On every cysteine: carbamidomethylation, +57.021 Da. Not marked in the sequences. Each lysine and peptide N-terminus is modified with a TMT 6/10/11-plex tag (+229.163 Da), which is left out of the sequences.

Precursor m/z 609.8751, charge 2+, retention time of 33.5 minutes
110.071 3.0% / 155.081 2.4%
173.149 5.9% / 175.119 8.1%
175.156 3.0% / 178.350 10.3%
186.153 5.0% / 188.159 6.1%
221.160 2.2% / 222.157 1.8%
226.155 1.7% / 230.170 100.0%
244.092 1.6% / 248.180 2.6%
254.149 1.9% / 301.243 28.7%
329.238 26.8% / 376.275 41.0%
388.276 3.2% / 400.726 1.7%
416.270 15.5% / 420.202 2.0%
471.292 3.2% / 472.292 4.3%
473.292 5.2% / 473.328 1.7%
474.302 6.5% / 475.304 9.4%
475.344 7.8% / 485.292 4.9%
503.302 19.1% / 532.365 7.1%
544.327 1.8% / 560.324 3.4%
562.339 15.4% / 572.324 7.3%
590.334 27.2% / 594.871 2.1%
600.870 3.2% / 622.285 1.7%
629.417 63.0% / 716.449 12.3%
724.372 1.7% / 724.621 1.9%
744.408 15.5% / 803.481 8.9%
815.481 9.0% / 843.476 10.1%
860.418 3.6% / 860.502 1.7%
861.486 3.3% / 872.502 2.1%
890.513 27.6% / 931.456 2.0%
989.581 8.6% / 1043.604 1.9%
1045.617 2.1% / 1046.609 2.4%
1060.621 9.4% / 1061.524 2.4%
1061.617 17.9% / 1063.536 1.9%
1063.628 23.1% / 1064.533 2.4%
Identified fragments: 155.081 (int(PG)), 230.170 (intact tag), 254.149 (int(PGV)), 301.243 (a1), 329.238 (b1), 376.275 (y1), 388.276 (a2), 416.270 (b2), 475.304 (a3), 475.344 (y2), 485.292 (b3-H2O), 503.302 (b3), 532.365 (y3), 562.339 (a4), 572.324 (b4-H2O), 590.334 (b4), 600.870 (p-H2O²⁺), 629.417 (y4), 716.449 (y5), 744.408 (b6), 803.481 (y6), 815.481 (a7), 843.476 (b7), 872.502 (y7-H2O), 890.513 (y7)
Candidates, best first:
1. VSSSPGVK (confidence 0.99)
Formula: C48[13C]8H97N11[15N]2O16; Monoisotopic mass: 1217.7385 Da; Precursor error: -2.4 ppm; Bonds covered: 7 of 7; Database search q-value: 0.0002; Observed mass: 1217.736 Da; Residues whose order the peaks leave open: none

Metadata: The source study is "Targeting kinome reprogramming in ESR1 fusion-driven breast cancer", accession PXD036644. The study's record names Homo sapiens and Mus musculus. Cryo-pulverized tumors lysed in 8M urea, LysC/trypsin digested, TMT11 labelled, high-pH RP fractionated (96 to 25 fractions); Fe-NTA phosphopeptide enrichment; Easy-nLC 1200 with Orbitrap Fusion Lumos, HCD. Sample details: material: patient-derived xenograft tumor; clinical group: ER-positive breast cancer; fraction: 05. The protease used was trypsin. Fragmented using HCD.